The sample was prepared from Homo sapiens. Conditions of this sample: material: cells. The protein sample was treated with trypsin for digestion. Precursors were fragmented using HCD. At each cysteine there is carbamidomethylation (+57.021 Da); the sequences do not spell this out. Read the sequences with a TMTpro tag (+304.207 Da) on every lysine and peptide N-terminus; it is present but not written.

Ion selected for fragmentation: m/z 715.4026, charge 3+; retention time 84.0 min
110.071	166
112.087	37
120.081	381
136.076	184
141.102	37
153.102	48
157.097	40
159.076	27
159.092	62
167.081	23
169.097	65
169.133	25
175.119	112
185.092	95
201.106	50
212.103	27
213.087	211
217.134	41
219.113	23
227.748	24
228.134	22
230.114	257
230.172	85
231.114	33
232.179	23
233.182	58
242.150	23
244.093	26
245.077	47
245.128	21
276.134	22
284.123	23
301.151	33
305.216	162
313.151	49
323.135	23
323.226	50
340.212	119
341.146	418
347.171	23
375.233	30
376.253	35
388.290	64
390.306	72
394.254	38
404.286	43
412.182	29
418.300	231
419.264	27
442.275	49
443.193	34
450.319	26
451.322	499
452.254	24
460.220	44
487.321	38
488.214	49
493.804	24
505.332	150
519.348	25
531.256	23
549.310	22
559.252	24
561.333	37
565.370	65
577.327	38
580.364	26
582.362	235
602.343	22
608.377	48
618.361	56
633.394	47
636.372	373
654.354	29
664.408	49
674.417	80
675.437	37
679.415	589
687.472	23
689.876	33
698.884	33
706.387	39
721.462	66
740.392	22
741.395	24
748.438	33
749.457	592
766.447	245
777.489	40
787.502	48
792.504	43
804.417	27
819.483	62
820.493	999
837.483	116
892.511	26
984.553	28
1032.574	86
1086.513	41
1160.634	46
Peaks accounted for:
y1 +K	451.32
y2 +M	582.36
y3 +P	679.42
y3++	340.21
y4 +S	766.45
y5 +A	837.48
y6 +F	984.55
b1 +I	418.30
b2 +S	505.33
b3 +M	636.37
b4 +L	749.46
b5 +A	820.49
b7 +PD	1032.57
b8 +Q	1160.63
y4-H2O	748.44
b2-H2O	487.32
b3-H2O	618.36
a1	390.31
a3	608.38
a4	721.46
a5	792.50
int AP-CO	141.10
int SP-CO	157.10
int AS	159.08
int SP-H2O	167.08
int AP	169.10
int SP	185.09
int PD	213.09
int FA	219.11
int DQ	244.09
int QF	276.13
int APD	284.12
int PDQ	341.15
int QFA	347.17
int APDQ	412.18
int PDQF	488.21
int PDQFA	559.25
imm. F	120.08
cleaved tag	305.22
Best candidate: ISMLAPDQFASPMK [highly likely]
Theoretical neutral mass: 2143.1667 Da
Bond coverage: 12 of 13
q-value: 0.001
Protein's organism: Homo sapiens
Neutral mass: 2143.186 Da
Cleavage: one end was not made by the enzyme